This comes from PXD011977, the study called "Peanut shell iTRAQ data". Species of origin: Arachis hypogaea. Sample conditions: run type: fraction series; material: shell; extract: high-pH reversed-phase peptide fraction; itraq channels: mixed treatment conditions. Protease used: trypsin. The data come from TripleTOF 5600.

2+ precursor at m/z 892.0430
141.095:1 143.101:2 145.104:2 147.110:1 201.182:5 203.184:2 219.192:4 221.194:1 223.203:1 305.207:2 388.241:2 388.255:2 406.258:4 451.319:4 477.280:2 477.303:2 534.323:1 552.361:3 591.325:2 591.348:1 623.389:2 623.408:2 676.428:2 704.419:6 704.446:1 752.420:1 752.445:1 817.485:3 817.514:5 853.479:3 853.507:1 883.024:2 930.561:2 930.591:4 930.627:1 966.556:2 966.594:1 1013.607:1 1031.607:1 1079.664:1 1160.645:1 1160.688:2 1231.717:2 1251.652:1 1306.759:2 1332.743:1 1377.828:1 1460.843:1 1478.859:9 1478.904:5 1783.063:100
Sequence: [iTRAQ8plex]-TAGGLLLTEATK[iTRAQ8plex] (confident, 99%)
Elemental formula: C65[13C]14H139N19[15N]2O24 | Calculated monoisotopic mass: 1782.0712 Da | Intensity explained: 23% | Cleavages seen: 11 of 11
Annotation: 704.419 is b(5), 817.514 is b(6), 451.319 is y(1), 930.591 is b(7), 406.258 is b(1), 552.361 is y(2), 1231.717 is b(10), 883.024 is p-H2O++, 477.303 is b(2), 623.408 is y(3), 676.428 is a(5), 1160.688 is b(9), 534.323 is b(3), 591.348 is b(4), 966.594 is y(6), 1377.828 is y(11), 1079.664 is y(7), 853.507 is y(5), 752.445 is y(4), 1332.743 is b(11)